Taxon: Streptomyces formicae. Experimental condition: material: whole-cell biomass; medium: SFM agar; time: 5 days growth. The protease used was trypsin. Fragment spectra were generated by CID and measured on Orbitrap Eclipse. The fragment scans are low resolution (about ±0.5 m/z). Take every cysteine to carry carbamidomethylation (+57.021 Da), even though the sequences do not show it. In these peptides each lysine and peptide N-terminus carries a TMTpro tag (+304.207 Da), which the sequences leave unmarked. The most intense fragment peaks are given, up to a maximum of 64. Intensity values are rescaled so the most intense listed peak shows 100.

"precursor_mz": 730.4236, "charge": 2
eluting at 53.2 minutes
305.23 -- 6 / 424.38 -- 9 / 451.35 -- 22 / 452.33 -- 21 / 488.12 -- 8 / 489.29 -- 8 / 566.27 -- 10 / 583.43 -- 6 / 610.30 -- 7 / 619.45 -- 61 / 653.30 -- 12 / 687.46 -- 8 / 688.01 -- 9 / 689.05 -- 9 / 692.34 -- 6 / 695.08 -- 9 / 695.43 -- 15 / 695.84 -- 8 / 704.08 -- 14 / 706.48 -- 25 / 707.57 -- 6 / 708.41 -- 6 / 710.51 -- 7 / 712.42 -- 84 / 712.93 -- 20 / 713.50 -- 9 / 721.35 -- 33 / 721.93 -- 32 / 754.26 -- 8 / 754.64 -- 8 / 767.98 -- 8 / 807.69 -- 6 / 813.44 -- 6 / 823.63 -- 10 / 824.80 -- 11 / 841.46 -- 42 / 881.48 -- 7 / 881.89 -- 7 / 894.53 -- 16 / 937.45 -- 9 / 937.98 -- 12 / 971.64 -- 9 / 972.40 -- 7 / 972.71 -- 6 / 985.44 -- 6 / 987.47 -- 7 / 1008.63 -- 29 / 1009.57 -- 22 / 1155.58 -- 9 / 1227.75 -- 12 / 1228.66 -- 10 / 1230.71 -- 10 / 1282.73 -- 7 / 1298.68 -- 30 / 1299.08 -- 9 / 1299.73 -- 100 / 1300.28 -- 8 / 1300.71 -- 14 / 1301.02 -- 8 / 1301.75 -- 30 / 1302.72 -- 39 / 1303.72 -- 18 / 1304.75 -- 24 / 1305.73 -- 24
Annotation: a1 (424.38); y1 (451.35); b1 (452.33); b2 (566.27); y3 (619.45); b3 (653.30); y4 (706.48); y4 M+1 (707.57); precursor-H2O++ (721.35); b4 (754.64); a5 (813.44); b5 (841.46); y6 (894.53); y7 (1008.63); b7 (1009.57)
Match: FNSTSPAK - near certain, 99%
Mass error: -0.1 ppm
Intensity explained: 31%
Bond coverage: 6 of 7
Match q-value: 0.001
Protein: Desferrioxamine E biosynthesis protein DesD, Siderophore synthetase superfamily, group C, Siderophore synthetase component, ligase (KY5_2924, A0A291Q8I5)
Position in protein: 278-285
Protein's organism: Streptomyces formicae
Neutral mass: 1458.833 Da
Peptide ends: one end was not made by the enzyme
Order taken from the database: P6-A7